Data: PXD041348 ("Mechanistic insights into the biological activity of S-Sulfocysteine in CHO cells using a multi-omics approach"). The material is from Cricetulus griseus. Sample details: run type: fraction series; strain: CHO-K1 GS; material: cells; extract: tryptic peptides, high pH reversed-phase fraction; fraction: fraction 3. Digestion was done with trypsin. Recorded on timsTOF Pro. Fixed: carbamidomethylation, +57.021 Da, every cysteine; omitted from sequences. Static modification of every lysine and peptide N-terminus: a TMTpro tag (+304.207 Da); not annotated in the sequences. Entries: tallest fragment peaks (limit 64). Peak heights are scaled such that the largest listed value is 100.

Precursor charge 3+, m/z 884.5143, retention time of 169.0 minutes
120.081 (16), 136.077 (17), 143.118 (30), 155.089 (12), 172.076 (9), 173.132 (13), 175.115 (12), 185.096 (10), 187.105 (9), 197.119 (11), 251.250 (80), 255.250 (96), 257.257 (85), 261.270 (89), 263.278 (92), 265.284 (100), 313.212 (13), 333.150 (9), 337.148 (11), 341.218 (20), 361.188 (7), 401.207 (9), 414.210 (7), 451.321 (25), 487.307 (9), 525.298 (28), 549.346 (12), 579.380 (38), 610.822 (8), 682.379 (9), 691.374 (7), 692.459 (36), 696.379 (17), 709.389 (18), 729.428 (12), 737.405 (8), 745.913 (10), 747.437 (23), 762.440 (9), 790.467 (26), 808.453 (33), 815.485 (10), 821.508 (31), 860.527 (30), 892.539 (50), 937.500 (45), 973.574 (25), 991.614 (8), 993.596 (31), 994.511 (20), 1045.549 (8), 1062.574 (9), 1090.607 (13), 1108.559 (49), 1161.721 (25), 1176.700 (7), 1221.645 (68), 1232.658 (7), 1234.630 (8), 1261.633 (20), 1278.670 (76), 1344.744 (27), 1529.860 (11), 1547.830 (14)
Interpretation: GYPSVEGNIGLVGLVAELQK - very high
PTMs: only the fixed ones | Formula: C108[13C]14H201N25[15N]4O35 | Theoretical neutral mass: 2650.5191 Da | Error: +0.7 ppm | Share of listed intensity explained: 38% | Cleavages seen: 16 of 19 | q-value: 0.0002 | Neutral mass: 2650.521 Da
Annotated peaks: 136.08 is immonium Y, 341.22 is int GLVA, 451.32 is y1, 487.31 is y6-H2O(2+), 525.30 is b2, 579.38 is y2, 691.37 is b4-H2O, 692.46 is y3, 709.39 is b4, 808.45 is b5, 821.51 is y4, 892.54 is y5, 937.50 is b6, 991.61 is y6, 994.51 is b7, 1108.56 is b8, 1161.72 is y8, 1221.65 is b9, 1261.63 is b10-NH3, 1278.67 is b10, 1547.83 is b13